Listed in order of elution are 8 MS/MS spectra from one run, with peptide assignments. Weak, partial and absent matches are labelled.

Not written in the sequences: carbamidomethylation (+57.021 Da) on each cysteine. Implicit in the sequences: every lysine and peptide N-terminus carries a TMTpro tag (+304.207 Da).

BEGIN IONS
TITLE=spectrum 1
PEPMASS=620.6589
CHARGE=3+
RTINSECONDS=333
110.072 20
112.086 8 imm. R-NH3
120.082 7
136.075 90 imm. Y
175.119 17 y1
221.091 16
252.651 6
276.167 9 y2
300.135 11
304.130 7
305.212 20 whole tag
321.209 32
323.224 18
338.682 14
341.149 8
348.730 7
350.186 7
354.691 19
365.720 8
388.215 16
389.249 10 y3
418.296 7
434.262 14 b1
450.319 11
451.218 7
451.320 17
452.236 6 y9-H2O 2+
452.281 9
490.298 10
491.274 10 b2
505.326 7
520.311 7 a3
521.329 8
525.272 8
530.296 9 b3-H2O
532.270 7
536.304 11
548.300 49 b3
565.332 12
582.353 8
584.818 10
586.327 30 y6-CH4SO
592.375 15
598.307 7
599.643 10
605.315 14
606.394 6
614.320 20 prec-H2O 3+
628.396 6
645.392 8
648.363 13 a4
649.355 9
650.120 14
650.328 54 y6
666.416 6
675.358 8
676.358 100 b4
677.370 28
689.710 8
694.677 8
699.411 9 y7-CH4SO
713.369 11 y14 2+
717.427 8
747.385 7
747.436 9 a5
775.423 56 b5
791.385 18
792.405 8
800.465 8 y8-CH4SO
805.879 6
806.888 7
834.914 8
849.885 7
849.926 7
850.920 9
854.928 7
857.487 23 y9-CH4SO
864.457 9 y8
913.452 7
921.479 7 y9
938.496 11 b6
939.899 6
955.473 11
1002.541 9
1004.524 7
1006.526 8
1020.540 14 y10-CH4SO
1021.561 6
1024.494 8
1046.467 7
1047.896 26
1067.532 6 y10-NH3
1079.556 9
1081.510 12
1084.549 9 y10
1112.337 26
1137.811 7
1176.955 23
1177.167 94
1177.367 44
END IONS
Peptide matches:
#1 EGGQVYGTLGGM[Oxidation]LTR with an M+1 precursor (prob. 99%)
Theoretical neutral mass: 1857.9579 Da; Share of listed intensity explained: 42%; Cleavages seen: 11 of 14; Taxon: Homo sapiens; Stretches of unproven order: T8-L9, G10-M12

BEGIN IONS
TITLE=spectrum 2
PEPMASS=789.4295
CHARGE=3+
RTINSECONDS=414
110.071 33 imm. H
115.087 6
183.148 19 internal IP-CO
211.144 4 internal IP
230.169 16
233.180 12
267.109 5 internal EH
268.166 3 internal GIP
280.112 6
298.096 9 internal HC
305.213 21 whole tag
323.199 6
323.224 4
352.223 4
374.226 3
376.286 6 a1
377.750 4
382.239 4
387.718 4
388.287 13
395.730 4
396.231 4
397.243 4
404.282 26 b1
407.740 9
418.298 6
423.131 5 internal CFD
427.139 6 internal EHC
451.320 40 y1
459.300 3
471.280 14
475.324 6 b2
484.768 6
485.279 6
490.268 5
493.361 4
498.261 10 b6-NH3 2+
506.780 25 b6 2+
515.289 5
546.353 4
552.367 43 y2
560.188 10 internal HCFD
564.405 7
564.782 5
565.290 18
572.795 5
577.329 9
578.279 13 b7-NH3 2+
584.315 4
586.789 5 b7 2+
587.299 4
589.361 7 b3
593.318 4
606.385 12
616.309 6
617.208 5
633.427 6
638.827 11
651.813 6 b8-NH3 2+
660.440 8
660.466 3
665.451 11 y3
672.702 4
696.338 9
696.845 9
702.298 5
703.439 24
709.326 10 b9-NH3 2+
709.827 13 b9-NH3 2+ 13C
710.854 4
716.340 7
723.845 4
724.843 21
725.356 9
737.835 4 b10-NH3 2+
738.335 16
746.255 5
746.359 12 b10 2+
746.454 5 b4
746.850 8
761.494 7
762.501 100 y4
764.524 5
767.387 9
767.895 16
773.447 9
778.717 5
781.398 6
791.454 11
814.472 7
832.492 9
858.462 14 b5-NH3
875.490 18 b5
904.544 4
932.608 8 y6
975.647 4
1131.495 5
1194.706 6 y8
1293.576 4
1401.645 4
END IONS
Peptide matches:
#1 VANR[Deamidated]EHCFDGIPITK (prob. 85%)
#2 VAN[Deamidated]REHCFDGIPITK (prob. 5%)
The doubt is over which residue is modified.
Theoretical neutral mass: 2365.2709 Da; Share of listed intensity explained: 50%; Cleavages seen: 13 of 14; Taxon: Homo sapiens; Stretches of unproven order: F8-D9

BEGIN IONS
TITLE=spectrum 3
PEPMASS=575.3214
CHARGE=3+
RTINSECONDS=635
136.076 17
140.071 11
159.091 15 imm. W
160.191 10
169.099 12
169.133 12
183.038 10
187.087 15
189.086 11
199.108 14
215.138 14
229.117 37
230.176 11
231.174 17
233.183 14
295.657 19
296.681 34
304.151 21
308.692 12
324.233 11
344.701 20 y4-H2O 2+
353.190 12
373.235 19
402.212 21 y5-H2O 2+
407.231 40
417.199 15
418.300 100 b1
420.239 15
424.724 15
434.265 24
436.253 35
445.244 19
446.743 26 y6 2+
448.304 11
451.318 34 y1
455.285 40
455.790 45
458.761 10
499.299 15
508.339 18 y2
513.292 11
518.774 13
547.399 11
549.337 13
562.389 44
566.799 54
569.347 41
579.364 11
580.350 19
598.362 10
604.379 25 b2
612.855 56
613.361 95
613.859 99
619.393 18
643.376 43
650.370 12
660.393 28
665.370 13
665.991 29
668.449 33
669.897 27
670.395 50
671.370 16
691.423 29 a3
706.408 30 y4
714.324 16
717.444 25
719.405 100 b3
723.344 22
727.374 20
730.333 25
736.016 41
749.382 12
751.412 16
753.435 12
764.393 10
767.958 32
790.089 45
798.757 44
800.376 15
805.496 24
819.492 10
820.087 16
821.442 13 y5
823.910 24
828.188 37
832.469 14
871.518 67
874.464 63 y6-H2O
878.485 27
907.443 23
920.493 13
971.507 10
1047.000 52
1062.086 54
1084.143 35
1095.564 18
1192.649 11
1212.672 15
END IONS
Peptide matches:
#1 IWDLADT[Dehydrated]DGK (prob. 55%)
#2 IWDLADTD[Dehydrated]GK (prob. 30%)
The doubt is over which residue is modified.
Taxon: Homo sapiens

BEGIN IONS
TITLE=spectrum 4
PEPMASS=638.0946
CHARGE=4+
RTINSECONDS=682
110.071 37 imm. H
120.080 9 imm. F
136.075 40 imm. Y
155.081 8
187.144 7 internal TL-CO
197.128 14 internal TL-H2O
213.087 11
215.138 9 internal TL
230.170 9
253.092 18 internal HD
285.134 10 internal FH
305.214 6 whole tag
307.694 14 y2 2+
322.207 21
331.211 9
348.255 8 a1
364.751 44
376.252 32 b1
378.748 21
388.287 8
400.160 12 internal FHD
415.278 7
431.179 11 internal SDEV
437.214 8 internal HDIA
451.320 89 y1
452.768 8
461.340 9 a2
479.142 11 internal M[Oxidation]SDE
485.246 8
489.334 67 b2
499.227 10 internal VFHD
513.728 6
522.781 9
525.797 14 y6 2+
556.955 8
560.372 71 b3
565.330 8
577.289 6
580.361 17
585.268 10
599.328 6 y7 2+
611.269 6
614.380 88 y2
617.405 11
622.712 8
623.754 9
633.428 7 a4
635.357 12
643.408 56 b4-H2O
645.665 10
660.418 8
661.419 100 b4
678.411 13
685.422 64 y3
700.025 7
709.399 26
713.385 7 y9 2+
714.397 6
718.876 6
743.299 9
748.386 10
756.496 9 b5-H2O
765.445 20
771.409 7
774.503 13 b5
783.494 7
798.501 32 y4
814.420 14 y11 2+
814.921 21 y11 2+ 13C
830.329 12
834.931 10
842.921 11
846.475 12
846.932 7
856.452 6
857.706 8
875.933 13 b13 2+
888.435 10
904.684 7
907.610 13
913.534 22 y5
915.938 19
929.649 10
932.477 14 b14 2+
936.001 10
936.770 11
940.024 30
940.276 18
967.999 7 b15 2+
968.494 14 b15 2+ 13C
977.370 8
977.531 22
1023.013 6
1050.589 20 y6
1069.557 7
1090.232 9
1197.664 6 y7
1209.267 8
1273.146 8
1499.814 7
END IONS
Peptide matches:
#1 AIATLM[Oxidation]SDEVFHDIAYK with an M+1 precursor (prob. 99%)
Theoretical neutral mass: 2547.3540 Da; Share of listed intensity explained: 61%; Cleavages seen: 14 of 16; Taxon: Homo sapiens; Stretches of unproven order: S7-D8, E9-V10

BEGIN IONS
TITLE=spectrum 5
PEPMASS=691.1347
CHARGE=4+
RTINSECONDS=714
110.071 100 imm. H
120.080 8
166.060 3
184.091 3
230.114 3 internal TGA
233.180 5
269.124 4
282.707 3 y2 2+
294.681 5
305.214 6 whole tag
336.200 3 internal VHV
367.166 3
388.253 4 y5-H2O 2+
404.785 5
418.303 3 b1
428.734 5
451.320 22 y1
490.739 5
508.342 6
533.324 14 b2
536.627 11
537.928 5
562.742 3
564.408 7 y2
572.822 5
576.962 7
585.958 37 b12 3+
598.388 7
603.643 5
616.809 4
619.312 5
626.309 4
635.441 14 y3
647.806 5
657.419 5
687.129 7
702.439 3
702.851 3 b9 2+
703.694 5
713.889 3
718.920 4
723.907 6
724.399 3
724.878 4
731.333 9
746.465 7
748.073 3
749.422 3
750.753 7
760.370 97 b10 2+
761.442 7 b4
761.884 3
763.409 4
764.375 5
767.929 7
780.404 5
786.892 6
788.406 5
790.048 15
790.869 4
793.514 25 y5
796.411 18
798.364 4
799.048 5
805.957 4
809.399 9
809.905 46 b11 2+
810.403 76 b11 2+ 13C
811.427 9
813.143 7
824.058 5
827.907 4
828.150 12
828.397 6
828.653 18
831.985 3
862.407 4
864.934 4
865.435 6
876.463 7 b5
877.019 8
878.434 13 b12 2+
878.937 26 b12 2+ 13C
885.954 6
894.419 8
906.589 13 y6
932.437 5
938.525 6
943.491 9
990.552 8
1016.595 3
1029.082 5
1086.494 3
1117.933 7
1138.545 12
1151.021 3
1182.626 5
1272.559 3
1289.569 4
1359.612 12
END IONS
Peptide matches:
#1 LDLDDGRWEDVHVITGALK with an M+1 precursor (prob. 99%)
Theoretical neutral mass: 2759.5103 Da; Share of listed intensity explained: 53%; Cleavages seen: 13 of 18; Taxon: Homo sapiens; Stretches of unproven order: L3-D4, G6-E9, T15-G16

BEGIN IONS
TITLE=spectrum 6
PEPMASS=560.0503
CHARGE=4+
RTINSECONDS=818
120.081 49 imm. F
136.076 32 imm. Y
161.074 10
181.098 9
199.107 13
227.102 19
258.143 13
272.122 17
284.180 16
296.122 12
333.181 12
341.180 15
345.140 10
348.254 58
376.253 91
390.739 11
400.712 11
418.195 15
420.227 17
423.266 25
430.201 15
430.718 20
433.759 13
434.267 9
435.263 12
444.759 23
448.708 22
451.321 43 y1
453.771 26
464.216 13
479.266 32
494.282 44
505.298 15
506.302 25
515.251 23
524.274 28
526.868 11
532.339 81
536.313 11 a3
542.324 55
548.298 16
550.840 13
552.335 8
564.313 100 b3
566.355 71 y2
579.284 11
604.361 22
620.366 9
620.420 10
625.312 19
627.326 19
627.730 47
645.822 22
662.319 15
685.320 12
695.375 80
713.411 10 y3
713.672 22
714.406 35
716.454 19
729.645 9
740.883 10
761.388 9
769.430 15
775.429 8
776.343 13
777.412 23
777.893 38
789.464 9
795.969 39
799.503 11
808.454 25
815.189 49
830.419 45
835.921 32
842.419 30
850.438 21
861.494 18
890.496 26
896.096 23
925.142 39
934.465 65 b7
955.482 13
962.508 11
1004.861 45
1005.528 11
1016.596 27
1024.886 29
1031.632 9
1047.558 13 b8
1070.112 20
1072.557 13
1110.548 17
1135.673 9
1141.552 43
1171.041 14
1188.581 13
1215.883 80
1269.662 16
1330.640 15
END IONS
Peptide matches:
#1 MGAPESGLAEYLFDK with an M+1 precursor (prob. 80%)

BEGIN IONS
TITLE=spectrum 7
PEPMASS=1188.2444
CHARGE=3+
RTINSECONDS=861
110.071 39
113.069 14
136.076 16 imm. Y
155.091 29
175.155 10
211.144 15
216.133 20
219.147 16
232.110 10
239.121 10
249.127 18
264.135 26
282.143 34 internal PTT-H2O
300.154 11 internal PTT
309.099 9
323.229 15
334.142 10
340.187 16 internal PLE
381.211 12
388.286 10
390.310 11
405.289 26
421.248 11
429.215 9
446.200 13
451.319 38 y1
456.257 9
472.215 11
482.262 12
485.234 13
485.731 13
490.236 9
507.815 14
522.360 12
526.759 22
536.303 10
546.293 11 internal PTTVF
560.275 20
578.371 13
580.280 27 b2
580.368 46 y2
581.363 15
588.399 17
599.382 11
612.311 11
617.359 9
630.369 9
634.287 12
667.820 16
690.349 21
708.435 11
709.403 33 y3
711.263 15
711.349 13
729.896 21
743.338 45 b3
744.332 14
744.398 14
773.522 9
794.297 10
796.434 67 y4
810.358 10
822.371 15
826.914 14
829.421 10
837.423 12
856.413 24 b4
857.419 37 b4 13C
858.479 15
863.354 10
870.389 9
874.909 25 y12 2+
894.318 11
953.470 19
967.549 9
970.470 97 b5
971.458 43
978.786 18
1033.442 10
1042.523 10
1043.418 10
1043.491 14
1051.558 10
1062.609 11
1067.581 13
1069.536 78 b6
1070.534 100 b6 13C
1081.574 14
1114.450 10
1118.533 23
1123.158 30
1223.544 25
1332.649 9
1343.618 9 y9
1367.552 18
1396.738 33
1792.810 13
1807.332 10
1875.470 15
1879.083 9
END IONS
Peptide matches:
#1 CDYINVPTTVFTPLEYGCCGLSEEK with an M+2 precursor (prob. 90%)
Theoretical neutral mass: 3559.7170 Da; Share of listed intensity explained: 37%; Cleavages seen: 11 of 24; Taxon: Homo sapiens; Stretches of unproven order: C1-D2, P7-P13, L14-Y16, G17-L21

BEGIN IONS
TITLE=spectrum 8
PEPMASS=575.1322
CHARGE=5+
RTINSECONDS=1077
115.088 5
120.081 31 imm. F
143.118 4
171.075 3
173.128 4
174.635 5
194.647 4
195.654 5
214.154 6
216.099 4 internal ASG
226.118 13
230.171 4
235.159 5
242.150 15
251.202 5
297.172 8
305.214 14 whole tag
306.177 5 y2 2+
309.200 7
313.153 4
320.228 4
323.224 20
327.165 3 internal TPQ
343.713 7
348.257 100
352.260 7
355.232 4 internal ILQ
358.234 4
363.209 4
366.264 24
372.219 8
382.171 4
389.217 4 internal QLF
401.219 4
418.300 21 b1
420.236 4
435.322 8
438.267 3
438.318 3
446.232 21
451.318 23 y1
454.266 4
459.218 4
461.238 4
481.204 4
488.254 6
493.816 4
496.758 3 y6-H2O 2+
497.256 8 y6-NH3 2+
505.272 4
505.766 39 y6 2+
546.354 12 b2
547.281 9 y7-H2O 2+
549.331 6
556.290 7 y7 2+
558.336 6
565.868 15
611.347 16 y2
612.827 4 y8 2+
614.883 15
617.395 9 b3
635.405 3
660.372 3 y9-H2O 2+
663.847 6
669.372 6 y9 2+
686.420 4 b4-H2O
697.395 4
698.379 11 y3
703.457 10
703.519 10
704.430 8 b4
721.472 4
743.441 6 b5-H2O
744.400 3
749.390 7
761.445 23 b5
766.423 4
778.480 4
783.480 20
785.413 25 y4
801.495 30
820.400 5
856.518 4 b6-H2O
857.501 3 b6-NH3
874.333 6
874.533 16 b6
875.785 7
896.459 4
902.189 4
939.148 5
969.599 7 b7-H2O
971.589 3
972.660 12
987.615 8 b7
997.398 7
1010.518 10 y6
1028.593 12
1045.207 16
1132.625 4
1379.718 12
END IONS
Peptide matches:
#1 IQASGILQLFASLLTPQSSCK with an M+1 precursor (prob. 99%)
Theoretical neutral mass: 2869.6232 Da; Share of listed intensity explained: 37%; Cleavages seen: 15 of 20; Taxon: Homo sapiens; Stretches of unproven order: Q8-S12, P16-Q17

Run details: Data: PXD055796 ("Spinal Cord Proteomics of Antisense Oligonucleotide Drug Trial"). Source species: Homo sapiens. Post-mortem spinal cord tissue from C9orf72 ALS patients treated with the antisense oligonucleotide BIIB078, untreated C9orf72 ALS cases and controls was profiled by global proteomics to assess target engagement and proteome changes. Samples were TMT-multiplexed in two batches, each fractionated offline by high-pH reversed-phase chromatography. Sample details: run type: fraction series; material: spinal cord tissue; extract: high-pH reversed-phase peptide fraction; fraction: 86. Digestion was done with trypsin. Spectra were recorded on Orbitrap Astral using HCD fragmentation.